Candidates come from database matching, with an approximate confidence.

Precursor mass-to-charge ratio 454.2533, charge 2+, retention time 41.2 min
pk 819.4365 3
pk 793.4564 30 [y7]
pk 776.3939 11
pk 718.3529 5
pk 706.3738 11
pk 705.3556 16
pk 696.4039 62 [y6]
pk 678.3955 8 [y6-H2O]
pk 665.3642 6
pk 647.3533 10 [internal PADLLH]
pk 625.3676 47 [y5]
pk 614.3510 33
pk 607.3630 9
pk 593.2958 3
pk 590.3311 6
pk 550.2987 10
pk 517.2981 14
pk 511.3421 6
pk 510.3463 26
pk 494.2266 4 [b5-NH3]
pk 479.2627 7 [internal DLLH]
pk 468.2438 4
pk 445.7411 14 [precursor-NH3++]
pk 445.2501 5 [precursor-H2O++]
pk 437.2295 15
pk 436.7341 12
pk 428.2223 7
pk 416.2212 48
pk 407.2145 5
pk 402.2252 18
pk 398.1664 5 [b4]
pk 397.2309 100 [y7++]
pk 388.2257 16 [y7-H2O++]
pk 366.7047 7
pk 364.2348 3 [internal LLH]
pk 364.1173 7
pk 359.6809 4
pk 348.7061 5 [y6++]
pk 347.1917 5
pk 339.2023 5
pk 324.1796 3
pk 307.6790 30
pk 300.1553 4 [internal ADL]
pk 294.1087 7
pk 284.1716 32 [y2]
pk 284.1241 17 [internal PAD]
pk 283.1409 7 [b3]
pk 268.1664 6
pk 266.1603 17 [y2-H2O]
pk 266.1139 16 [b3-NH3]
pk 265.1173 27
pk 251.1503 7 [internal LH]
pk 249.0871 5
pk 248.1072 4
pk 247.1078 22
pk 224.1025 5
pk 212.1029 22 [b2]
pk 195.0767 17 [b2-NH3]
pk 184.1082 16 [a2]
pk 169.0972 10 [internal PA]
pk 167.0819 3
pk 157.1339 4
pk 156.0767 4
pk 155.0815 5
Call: NPADLLHK
Assignment confidence: 99%
PTMs: none | Formula: C40H66N12O12 | Theoretical neutral mass: 906.4923 Da | Explained intensity: 53% | Backbone bonds with an ion: 5 of 7 | Order not shown by the fragments: H7-K8

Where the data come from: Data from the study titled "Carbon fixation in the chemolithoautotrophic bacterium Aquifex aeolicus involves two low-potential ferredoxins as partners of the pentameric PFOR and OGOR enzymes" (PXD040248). The material is from Aquifex aeolicus. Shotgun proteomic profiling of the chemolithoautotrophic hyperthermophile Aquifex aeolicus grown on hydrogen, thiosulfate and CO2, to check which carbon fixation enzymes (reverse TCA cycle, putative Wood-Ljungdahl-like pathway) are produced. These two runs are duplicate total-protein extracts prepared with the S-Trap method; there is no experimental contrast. Conditions of this sample: strain: VF5; material: cells; medium: SME mineral medium with thiosulfate under H2/CO2; time: late exponential phase; extract: total protein extract (5% SDS), S-Trap digestion. Proteins were cut into peptides with trypsin. Spectra from Q Exactive, fragmentation method HCD.